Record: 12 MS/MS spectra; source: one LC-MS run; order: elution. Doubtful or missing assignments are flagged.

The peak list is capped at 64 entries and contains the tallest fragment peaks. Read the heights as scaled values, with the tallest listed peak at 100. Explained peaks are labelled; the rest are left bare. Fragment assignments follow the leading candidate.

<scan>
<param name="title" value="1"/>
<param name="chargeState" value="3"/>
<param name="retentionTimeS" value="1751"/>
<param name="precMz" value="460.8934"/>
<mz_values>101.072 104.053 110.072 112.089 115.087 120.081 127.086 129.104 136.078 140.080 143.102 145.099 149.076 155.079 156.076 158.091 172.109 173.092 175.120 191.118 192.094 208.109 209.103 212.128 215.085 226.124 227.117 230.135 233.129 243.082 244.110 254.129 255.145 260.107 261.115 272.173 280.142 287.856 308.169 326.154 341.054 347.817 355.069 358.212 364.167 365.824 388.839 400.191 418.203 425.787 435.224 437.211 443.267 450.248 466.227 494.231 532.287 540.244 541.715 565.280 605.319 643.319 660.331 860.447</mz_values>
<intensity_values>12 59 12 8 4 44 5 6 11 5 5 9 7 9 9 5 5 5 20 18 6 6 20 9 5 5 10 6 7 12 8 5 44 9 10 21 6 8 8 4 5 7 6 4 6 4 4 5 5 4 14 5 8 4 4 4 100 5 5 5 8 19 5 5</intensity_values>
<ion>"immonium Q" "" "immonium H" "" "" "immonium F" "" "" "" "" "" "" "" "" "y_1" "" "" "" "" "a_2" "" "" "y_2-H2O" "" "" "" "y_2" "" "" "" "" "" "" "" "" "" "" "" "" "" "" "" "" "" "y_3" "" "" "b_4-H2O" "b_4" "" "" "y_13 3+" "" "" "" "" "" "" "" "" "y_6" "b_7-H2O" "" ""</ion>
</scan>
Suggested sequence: AFQAATADAVAHAH, probable, 90%
Species: Corynebacterium glutamicum

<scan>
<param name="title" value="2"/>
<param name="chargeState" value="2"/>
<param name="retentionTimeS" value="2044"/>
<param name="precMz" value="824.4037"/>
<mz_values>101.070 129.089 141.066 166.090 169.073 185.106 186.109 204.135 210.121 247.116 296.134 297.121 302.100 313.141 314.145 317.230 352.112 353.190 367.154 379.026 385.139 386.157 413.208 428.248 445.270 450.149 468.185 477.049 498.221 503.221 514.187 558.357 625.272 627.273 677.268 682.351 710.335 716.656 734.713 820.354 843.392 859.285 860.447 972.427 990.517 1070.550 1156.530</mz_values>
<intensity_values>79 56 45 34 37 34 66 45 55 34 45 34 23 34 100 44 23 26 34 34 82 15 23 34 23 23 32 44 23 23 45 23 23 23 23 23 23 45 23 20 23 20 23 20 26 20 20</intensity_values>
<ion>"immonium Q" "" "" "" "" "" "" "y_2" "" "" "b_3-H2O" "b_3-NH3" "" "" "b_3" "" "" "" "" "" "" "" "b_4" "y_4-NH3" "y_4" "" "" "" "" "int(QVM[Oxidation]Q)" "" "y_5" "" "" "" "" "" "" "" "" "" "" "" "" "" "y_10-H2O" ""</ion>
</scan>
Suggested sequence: NAQVM[Oxidation]QTGDEIQIGK, probable, 90%
Species: Corynebacterium glutamicum

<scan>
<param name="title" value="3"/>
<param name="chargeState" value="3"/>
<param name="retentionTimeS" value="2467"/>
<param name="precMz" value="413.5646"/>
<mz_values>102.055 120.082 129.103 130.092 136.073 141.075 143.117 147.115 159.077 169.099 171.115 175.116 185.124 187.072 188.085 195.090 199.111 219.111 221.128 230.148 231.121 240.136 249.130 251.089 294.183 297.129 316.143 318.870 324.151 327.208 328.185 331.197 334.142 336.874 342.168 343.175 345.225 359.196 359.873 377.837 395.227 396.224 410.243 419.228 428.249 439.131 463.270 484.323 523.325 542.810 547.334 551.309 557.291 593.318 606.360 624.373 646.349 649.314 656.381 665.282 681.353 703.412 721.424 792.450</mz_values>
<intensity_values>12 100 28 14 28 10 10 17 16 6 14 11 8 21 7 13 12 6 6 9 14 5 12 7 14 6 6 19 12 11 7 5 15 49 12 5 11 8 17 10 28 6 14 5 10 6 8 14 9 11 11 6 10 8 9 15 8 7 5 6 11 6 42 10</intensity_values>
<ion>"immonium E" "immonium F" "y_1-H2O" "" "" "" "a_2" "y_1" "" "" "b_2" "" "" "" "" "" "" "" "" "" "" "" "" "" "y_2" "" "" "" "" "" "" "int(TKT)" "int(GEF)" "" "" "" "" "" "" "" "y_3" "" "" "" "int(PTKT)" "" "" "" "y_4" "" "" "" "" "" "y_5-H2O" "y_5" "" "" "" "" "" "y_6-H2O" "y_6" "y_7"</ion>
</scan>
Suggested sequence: LGEFAPTKTFK, secure, 99%
Species: Corynebacterium glutamicum

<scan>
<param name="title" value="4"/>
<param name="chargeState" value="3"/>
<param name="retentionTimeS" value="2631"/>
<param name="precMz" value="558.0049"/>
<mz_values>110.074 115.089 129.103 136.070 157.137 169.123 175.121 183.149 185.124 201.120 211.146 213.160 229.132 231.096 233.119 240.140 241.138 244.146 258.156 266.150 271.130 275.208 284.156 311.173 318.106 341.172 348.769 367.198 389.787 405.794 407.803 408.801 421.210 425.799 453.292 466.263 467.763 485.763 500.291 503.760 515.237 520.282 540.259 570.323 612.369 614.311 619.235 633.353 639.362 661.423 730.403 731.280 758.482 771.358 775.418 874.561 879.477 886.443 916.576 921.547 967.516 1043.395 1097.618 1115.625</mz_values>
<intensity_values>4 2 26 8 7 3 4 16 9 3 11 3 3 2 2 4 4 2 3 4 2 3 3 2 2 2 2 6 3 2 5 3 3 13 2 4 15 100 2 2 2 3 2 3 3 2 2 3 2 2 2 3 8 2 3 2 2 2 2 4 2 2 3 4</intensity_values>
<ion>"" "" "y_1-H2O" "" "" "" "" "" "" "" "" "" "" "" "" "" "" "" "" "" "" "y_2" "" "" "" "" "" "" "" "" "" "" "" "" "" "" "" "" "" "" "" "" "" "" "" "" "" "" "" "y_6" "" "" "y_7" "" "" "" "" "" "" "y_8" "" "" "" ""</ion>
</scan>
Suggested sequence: LAPLVEKYPSVTVKK, probable, 90%
Species: Corynebacterium glutamicum

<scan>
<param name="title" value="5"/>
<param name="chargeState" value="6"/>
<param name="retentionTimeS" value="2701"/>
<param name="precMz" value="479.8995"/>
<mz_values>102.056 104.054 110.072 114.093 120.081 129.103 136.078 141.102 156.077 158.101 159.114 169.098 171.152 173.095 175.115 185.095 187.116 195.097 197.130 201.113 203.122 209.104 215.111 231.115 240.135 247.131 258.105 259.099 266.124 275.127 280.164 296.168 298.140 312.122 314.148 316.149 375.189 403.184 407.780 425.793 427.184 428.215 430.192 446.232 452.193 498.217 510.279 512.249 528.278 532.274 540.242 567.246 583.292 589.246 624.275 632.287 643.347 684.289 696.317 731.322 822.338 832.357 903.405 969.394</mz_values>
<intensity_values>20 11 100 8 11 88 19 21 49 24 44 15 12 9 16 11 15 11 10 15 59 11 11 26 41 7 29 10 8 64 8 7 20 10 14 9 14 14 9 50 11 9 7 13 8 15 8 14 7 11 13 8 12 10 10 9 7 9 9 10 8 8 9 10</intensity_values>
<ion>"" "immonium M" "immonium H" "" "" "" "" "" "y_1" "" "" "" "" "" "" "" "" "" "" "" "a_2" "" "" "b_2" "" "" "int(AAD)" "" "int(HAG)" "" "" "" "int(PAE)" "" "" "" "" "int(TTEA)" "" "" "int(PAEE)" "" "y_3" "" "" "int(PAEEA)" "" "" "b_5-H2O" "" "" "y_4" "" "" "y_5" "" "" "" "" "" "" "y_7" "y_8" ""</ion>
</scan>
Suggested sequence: MVLTTEASVVEKPAEEAADAHAGHHHH, probable, 90%
Species: Corynebacterium glutamicum

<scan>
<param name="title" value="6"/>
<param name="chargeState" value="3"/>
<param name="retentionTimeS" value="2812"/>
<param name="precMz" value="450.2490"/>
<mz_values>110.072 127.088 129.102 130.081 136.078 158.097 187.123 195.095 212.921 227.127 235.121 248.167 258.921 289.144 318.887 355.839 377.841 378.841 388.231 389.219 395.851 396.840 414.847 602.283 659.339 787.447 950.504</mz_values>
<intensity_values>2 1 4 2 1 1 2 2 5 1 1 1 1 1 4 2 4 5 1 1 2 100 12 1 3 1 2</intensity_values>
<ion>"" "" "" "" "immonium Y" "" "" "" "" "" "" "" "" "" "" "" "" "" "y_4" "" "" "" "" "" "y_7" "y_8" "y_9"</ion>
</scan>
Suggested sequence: VWIYKGDVVGGR, probable, 90%
Species: Corynebacterium glutamicum

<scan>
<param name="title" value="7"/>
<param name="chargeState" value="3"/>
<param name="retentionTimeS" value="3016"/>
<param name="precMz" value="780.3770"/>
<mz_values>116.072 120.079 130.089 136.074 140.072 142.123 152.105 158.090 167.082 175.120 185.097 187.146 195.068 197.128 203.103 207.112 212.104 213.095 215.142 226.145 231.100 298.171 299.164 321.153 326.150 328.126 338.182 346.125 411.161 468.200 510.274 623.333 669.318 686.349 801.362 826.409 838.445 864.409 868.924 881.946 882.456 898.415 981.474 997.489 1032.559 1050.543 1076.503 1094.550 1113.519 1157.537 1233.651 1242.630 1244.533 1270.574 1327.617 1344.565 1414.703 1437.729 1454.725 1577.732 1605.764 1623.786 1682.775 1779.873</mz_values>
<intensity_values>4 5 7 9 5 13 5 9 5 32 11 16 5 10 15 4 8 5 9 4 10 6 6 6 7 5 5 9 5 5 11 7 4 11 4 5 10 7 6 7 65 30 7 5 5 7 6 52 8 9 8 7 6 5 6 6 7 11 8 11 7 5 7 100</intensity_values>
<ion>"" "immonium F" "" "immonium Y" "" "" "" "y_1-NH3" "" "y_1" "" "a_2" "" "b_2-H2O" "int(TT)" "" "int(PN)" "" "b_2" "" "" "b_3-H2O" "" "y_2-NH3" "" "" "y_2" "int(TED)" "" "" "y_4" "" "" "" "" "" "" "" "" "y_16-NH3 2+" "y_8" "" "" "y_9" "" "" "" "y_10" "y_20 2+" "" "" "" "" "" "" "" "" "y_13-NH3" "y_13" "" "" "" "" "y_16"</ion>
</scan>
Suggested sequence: ITTEDPNNGFRPDTGTITAYR, secure, 99%
Species: Corynebacterium glutamicum

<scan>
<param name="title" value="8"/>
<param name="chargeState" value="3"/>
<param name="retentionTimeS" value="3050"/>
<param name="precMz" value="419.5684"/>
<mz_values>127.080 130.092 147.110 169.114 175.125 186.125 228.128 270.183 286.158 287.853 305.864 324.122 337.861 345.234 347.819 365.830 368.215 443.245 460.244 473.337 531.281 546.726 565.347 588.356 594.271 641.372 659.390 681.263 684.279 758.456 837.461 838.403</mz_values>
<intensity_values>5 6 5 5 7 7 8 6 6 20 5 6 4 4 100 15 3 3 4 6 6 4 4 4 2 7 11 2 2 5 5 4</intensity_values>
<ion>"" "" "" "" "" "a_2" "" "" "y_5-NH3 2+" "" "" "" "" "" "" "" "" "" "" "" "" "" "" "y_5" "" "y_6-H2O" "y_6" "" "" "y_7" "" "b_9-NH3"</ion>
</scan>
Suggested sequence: NVGDIVADAVRK, probable, 90%
Species: Corynebacterium glutamicum

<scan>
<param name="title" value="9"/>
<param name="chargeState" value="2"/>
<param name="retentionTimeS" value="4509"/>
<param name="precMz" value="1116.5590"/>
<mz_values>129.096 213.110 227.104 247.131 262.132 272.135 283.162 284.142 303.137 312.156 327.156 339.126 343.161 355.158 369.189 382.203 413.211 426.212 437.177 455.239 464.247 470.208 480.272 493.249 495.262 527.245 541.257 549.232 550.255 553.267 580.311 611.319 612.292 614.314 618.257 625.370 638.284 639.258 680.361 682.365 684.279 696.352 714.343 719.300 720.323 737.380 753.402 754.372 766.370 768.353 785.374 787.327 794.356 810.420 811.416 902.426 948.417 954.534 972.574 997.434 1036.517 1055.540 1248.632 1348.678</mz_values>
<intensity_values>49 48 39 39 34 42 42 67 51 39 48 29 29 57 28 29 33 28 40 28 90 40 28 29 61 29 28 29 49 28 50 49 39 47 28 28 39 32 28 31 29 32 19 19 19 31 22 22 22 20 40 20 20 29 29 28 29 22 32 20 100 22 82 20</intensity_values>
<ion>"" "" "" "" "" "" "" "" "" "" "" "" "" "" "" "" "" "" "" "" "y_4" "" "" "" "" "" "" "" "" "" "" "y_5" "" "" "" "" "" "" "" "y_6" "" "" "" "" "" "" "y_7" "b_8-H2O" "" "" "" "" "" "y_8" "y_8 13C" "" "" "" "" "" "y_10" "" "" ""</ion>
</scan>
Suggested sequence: VATNSGLELVPDPEGAAFYGPK, probable, 90%
Species: Corynebacterium glutamicum

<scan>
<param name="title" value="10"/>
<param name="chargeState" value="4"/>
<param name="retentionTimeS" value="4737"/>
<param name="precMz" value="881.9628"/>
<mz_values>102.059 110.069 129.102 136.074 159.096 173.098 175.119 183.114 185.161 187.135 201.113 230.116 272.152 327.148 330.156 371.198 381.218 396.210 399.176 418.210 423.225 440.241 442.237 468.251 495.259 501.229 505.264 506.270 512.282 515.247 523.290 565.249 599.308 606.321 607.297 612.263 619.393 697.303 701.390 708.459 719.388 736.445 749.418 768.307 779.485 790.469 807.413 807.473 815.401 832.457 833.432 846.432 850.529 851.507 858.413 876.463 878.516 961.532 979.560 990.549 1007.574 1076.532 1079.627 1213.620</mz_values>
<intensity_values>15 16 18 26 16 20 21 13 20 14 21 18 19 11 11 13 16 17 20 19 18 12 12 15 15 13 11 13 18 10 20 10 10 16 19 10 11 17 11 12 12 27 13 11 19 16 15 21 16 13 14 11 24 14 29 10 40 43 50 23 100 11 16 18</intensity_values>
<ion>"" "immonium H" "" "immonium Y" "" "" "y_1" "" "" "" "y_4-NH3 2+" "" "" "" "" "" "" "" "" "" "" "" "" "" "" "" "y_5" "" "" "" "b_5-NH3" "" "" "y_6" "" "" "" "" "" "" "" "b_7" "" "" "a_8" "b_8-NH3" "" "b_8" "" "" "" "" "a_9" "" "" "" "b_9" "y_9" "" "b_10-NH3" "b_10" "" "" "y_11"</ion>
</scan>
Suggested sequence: QGVRVPVAAEVLDATGAVTGYTRHDLIETSVSGR, probable, 90%
Species: Corynebacterium glutamicum

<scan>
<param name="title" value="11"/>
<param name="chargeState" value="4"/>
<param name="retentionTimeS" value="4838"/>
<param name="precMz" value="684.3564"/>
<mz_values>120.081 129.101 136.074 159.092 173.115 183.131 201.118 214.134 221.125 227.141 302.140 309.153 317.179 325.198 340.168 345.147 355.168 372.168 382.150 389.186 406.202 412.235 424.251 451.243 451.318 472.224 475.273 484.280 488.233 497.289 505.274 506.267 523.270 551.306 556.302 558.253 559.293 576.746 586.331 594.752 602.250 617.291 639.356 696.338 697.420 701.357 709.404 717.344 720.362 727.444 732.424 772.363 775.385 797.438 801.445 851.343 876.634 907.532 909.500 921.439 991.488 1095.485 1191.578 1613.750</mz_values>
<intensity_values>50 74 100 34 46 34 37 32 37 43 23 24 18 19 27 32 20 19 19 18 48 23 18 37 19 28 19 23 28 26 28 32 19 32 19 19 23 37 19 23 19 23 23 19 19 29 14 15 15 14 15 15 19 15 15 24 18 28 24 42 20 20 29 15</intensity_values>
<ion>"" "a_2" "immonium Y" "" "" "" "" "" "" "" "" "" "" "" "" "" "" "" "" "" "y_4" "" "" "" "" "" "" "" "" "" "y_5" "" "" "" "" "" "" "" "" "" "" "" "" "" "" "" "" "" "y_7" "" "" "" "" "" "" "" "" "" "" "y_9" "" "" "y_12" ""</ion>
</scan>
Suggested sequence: VGLIATNGLIEADIYGNVNSTNVSGSR, uncertain, 60%

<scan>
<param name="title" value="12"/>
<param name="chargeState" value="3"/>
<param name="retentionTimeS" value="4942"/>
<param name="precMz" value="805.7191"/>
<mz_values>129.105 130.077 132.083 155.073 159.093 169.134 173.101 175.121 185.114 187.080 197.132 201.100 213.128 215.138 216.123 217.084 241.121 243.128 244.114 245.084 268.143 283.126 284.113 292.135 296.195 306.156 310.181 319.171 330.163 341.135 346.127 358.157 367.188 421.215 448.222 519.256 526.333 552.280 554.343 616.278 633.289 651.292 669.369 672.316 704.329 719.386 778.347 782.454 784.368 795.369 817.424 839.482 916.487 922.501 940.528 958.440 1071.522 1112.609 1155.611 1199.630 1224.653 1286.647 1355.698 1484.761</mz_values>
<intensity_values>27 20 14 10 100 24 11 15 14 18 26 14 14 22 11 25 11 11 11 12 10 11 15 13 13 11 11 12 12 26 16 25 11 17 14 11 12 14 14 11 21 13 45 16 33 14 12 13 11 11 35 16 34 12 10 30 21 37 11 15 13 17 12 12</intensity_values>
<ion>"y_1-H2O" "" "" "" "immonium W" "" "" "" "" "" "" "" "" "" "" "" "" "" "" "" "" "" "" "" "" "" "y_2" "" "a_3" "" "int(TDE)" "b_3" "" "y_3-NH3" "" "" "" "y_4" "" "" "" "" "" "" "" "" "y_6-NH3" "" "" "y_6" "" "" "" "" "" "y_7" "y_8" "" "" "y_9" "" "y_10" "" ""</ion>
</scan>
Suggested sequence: GNWAEITDEISKIYQDNQYK, probable, 90%
Species: Corynebacterium glutamicum
Apparently also in the isolation window: GRAVGIDLGTTNSVVSVLEGGEPVVIANAEGSR (4+), giving y_1 175.121, y_4 448.222, y_5 519.256, b_6 554.343, y_8 817.424, b_9 839.482, b_10 940.528, y_14 1355.698

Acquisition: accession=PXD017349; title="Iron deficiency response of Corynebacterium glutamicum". Sampled organism(s): Corynebacterium glutamicum ATCC 13032. Recorded for this sample: strain: ATCC 13032; genotype: wild type; material: cells; medium: glucose minimal medium; time: late exponential phase; treatment: regular iron; dose: 36 µM iron. Digestion protease: trypsin. The experiment used TripleTOF 6600 as its mass spectrometer.